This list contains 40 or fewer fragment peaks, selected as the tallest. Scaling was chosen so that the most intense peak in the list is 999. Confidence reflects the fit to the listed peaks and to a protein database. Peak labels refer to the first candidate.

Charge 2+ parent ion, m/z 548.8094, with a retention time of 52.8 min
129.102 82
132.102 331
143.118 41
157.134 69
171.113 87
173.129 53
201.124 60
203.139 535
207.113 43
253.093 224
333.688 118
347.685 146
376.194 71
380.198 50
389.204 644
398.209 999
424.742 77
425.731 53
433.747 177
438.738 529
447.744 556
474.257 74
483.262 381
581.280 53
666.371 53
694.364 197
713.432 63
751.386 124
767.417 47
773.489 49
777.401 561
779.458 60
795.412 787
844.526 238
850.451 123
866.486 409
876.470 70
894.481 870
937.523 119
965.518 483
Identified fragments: 132.10 y1 +L, 203.14 y2 +A, 773.49 y7, 844.53 y8 +A, 253.09 b2 +DH, 581.28 b5 +ART, 694.36 b6 +I, 347.69 b6++, 795.41 b7 +T, 398.21 b7++, 894.48 b8 +V, 447.74 b8++, 965.52 b9 +A, 483.26 b9++, 777.40 b7-H2O, 389.20 b7-H2O++, 876.47 b8-H2O, 438.74 b8-H2O++, 474.26 b9-H2O++, 666.37 a6, 767.42 a7, 866.49 a8, 937.52 a9, 143.12 int. VA-CO, 171.11 int. VA, 173.13 int. TV-CO, 201.12 int. TV
Sequence: DHARTITVAL (99%)
Mods: none
Formula: C47H81N15O15
Calculated monoisotopic mass: 1095.6037 Da
Share of listed intensity explained: 89%
Bonds covered: 7 of 9
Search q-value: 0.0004
Protein: Alanine--tRNA ligase, cytoplasmic (AARS1, P49588)
Position in protein: 300-309
Species: Homo sapiens
Observed mass: 1095.604 Da
Stretches of unproven order: D1-H2, R4-T5

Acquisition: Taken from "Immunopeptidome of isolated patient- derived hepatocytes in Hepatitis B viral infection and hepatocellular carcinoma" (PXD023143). The sample was sourced from Homo sapiens. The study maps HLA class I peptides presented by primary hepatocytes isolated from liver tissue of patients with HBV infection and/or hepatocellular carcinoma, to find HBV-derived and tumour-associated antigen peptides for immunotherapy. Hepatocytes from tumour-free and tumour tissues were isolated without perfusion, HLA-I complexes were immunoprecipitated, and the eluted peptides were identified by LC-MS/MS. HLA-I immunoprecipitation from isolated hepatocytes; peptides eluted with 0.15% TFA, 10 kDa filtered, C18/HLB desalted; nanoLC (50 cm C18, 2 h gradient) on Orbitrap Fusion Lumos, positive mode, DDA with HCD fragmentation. Sample conditions: extract: HLA-I bound peptides (immunoprecipitation). Prep note: protease digestion skipped. Peptides were fragmented with HCD and the spectra were recorded on Orbitrap Fusion Lumos.